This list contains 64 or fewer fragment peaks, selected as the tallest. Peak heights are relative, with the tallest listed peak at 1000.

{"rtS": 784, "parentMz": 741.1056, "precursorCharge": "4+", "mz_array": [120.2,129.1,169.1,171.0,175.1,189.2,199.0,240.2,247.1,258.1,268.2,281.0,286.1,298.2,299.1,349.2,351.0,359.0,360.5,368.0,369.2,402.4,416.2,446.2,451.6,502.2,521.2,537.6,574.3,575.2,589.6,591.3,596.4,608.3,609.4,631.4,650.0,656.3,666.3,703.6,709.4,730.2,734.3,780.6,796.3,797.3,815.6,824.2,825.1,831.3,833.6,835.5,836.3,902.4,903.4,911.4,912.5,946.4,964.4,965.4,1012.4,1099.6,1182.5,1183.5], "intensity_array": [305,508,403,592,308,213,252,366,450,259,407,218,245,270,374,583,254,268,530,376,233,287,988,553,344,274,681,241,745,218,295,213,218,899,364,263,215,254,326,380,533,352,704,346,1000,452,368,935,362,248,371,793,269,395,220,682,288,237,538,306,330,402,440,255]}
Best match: QEKPAEKPAETPVATSPTSTDSTSGDSSR
Probability: 0.90
Modifications: none
Calculated monoisotopic mass: 2960.3847 Da
Mass error: +2.9 ppm
Share of listed intensity explained: 30%
Backbone bonds with an ion: 11 of 28
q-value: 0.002
Precursor neutral mass: 2960.393 Da
Stretches of unproven order: Q1-E2, K3-V13, A14-T18, G25-D26
Assignments:
m/z 175.1: y1
m/z 349.2: y3
m/z 521.2: y5
m/z 608.3: y6
m/z 709.4: y7
m/z 796.3: y8
m/z 911.4: y9
m/z 1012.4: y10
m/z 1099.6: y11
m/z 902.4: y27(3+)
m/z 258.1: b2
m/z 703.6: b13(2+)
m/z 591.3: y6-17
m/z 609.4: y6 M+1
m/z 797.3: y8 M+1
m/z 912.5: y9 M+1

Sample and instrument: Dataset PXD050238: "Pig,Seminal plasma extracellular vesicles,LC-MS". The specimen is from Sus scrofa domesticus. Experimental condition: strain: Yorkshire; material: seminal plasma extracellular vesicles; extract: ultracentrifugation-isolated vesicles, urea lysis, FASP trypsin digest. Protease: trypsin. Acquisition details: instrument Orbitrap Fusion, fragmentation HCD. Fragment tolerance: 0.5 m/z.